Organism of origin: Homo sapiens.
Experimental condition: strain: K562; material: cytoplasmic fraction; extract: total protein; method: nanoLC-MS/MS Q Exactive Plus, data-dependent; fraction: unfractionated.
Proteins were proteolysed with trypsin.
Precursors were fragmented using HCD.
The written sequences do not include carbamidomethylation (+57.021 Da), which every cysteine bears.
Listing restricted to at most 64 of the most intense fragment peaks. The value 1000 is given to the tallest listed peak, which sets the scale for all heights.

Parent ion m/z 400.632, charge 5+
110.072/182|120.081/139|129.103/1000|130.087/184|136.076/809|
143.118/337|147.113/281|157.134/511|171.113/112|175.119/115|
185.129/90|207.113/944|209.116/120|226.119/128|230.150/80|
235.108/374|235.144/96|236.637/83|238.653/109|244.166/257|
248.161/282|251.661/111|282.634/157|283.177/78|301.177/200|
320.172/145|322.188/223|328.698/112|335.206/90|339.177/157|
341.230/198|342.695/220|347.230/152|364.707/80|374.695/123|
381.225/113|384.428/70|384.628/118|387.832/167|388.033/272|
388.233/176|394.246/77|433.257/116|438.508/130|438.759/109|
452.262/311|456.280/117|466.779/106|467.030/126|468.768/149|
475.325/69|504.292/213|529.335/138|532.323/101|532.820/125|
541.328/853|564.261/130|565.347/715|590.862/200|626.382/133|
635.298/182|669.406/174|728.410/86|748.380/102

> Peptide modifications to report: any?
Yes, this peptide has oxidation on M6.

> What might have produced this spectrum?
1. ALRYPM(ox)AVGLNKGHKVTK | confident

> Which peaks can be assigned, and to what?
147.113 y1 +K, 248.161 y2 +T, 347.230 y3 +V, 475.325 y4 +K, 669.406 y6 +GH, 335.206 y6++, 456.280 y8++ +NK, 541.328 y10++ +GL, 590.862 y11++ +V, 394.246 y11+++, 626.382 y12++ +A, 185.129 b2 +AL, 341.230 b3 +R, 504.292 b4 +Y, 301.177 b5++ +P, 748.380 b6 +M(ox), 374.695 b6++, 129.103 y1-H2O, 130.087 y1-NH3, 230.150 y2-H2O, 532.323 y10-H2O++, 532.820 y10-NH3++, 157.134 a2, 387.832 prec-CH4SO^5, 433.257 int LRY, 564.261 int RYPM(ox), 110.072 immonium H, 136.076 immonium Y, 388.033 prec-CH4SO^5 M+1, 388.233 prec-CH4SO^5 M+2

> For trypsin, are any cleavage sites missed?
Missed sites: 3, after R3, K12 and K15.